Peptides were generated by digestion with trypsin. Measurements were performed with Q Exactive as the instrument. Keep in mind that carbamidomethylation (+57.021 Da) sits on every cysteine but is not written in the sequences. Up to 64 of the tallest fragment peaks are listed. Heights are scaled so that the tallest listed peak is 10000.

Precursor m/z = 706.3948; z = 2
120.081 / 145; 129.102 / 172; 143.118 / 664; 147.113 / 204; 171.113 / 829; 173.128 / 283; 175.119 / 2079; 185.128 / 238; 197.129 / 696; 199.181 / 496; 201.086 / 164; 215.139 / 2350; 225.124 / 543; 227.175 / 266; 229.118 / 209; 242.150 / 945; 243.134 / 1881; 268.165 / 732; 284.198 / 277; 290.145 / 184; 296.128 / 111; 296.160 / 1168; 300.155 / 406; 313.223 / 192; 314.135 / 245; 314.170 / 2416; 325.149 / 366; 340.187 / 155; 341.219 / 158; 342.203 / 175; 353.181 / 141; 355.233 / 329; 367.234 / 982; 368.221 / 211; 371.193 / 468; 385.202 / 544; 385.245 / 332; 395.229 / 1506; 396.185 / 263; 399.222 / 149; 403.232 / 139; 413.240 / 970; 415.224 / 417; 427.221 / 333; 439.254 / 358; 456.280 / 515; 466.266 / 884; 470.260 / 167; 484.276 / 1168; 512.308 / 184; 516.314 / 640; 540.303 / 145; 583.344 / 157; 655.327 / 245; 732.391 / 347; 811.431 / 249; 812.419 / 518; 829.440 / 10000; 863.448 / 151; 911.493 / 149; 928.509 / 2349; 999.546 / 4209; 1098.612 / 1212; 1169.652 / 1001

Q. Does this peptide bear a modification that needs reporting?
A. None.

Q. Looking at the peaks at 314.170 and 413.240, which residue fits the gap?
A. The gap equals 99.070 and corresponds to valine (V), which has a residue mass of 99.068.

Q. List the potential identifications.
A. ELAVAVPSELLDR (confidence 99%)

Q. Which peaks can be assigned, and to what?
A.
175.12  y1
290.15  y2
403.23  y3
516.31  y4
732.39  y6
829.44  y7
415.22  y7 2+
928.51  y8
999.55  y9
1098.61  y10
1169.65  y11
243.13  b2
314.17  b3
413.24  b4
484.28  b5
583.34  b6
811.43  y7-H2O
812.42  y7-NH3
225.12  b2-H2O
296.16  b3-H2O
395.23  b4-H2O
466.27  b5-H2O
215.14  a2
385.25  a4
456.28  a5
143.12  internal AV-CO
171.11  internal AV
185.13  internal LA
197.13  internal VP
199.18  internal LL-CO
227.18  internal LL
229.12  internal LD
242.15  internal AVA
268.17  internal AVP
284.20  internal LAV
296.13  internal PSE-H2O
314.14  internal PSE
341.22  internal AVAV
342.20  internal LLD
355.23  internal LAVA
367.23  internal VAVP
427.22  internal PSEL
540.30  internal PSELL
655.33  internal PSELLD

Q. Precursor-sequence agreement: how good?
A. The error is +2.3 ppm relative to the theoretical m/z of 706.3932.